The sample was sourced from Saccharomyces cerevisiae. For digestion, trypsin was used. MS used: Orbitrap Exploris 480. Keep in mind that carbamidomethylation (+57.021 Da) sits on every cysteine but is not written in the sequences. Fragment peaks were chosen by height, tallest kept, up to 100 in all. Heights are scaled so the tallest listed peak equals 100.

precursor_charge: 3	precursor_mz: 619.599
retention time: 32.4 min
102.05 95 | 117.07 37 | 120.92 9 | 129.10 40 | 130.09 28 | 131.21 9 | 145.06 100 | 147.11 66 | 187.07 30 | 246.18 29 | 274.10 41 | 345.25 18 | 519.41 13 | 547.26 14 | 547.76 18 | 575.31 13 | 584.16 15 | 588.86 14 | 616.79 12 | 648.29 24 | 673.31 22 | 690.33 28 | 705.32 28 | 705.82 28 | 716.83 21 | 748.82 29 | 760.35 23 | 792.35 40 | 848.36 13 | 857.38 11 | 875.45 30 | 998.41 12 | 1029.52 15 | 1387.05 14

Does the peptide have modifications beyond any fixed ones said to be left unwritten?
Yes, specifically oxidation on M10.

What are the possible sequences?
SGESSNSDAM[Oxidation]GKDDDVVK (confidence 0.99)

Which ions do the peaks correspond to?
E immonium = 102.05, a_2 = 117.07, y_1-H2O = 129.10, y_1-NH3 = 130.09, b_2 = 145.06, y_1 = 147.11, GE internal = 187.07, y_2 = 246.18, b_3 = 274.10, y_3 = 345.25, y_10 2+ = 547.26, y_10 2+ isotope = 547.76, y_5 = 575.31, y_12 2+ = 648.29, y_6-NH3 = 673.31, y_6 = 690.33, y_13 2+ = 705.32, y_13 2+ isotope = 705.82, y_14-CH4SO 2+ = 716.83, y_14 2+ = 748.82, y_15 2+ = 792.35, y_16-NH3 2+ = 848.36, y_8 = 875.45, y_10-CH4SO = 1029.52

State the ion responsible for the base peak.
The ion b_2 accounts for m/z 145.06: the first 2 residues (SG), charge 1+.

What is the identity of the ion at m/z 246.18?
Peak m/z 246.18 -> y_2: the last 2 residues (VK), charge 1+.

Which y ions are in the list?
y1, y2, y3, y5, y6, y8, y10, y12, y13, y14 and y15.

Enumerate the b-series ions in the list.
b2 and b3.